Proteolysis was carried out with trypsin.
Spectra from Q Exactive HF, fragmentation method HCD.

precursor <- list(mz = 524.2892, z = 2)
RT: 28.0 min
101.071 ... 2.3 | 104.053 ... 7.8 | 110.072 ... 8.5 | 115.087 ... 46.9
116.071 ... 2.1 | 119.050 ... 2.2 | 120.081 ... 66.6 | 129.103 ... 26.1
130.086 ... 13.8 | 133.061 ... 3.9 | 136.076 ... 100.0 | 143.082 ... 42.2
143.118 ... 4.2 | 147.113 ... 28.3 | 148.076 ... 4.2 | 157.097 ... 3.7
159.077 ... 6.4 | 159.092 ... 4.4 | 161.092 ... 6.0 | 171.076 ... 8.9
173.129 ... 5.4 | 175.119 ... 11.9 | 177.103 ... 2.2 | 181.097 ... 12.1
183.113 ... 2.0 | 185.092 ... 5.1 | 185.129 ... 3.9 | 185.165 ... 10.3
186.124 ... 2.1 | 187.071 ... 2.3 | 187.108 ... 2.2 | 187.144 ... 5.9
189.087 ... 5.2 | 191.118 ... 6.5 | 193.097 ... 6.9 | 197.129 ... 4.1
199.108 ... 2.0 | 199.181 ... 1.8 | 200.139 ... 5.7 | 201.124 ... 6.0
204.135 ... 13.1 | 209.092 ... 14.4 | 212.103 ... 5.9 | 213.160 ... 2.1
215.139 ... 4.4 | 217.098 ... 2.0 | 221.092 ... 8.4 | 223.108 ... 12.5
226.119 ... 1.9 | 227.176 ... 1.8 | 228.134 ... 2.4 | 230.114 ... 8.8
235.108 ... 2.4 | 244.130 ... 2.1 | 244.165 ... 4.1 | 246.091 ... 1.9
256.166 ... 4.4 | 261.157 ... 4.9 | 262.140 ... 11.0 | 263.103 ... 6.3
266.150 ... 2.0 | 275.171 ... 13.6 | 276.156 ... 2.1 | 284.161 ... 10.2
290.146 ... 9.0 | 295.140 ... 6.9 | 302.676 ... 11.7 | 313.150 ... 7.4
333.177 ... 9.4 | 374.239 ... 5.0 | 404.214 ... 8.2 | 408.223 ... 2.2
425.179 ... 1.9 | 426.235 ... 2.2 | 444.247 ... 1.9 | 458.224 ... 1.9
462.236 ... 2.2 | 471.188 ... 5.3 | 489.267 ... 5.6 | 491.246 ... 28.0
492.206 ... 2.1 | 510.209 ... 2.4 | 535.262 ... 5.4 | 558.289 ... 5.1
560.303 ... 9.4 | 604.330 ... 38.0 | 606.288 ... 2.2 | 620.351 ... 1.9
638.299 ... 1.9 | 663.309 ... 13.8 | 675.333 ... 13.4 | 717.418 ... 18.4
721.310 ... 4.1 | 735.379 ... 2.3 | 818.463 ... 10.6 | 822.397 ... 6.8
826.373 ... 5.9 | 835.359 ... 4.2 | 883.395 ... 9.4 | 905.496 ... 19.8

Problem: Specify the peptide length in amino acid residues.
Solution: 11 residues long.

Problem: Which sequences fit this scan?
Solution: AASTLLSAADK, very strong

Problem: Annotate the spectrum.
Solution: 147.113 y1, 262.140 y2, 333.177 y3, 404.214 y4, 491.246 y5, 604.330 y6, 717.418 y7, 818.463 y8, 905.496 y9, 143.082 b2, 230.114 b3, 444.247 b5, 129.103 y1-H2O, 130.086 y1-NH3, 244.130 y2-H2O, 212.103 b3-H2O, 313.150 b4-H2O, 426.235 b5-H2O, 115.087 a2

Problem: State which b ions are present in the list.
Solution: b2, b3 and b5.

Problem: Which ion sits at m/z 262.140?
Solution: The identity of the m/z 262.140 peak is y2: the last 2 residues (DK), charge 1+.

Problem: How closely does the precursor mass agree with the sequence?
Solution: By calculation the m/z is 524.2877, which means an error of +2.9 ppm.

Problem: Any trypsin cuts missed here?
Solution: Zero.